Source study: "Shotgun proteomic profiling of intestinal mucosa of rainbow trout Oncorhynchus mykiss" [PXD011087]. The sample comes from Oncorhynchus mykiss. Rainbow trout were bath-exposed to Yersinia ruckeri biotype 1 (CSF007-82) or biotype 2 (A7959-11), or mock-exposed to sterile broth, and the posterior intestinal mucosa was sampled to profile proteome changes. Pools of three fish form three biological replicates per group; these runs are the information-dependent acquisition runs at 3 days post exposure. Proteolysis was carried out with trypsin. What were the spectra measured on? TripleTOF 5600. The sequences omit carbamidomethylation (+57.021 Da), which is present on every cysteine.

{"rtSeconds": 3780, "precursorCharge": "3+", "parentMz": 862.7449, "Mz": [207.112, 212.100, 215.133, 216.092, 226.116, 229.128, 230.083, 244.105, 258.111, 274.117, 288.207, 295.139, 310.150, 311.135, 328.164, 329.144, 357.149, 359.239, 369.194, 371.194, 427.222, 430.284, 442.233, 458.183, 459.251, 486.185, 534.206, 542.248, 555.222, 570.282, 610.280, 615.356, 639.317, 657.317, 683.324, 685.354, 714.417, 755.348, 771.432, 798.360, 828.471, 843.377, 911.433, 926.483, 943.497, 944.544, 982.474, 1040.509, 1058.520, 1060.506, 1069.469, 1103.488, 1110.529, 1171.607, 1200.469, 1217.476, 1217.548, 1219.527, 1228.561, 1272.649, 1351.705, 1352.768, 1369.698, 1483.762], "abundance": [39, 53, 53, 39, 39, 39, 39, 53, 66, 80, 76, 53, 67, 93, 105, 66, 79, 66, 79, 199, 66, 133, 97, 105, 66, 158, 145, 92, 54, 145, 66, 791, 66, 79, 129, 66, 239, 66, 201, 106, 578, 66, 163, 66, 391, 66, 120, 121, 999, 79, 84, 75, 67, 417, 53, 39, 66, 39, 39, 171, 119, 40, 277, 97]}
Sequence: IEQAQSWMENPTIDDGGVGQAAIR, probability 99%
Mods: none
Calculated monoisotopic mass: 2585.2180 Da
Error: -2.0 ppm
Explained intensity: 72%
Backbone bonds with an ion: 17 of 23
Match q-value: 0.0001
Explained peaks: 288.207 -> y2 | 359.239 -> y3 | 430.284 -> y4 | 615.356 -> y6 | 714.417 -> y7 | 771.432 -> y8 | 828.471 -> y9 | 943.497 -> y10 | 1058.520 -> y11 | 1171.607 -> y12 | 1272.649 -> y13 | 1369.698 -> y14 | 685.354 -> y14++ | 1483.762 -> y15 | 371.194 -> b3 | 442.233 -> b4 | 570.282 -> b5 | 657.317 -> b6 | 1103.488 -> b9 | 1217.548 -> b10 | 926.483 -> y10-NH3 | 1040.509 -> y11-H2O | 1351.705 -> y14-H2O | 1228.561 -> y23-NH3++ | 639.317 -> b6-H2O | 258.111 -> EQ internal | 274.117 -> SW internal | 311.135 -> EQA-H2O internal | 328.164 -> QAQ internal | 329.144 -> EQA internal | 427.222 -> PTID internal | 542.248 -> PTIDD internal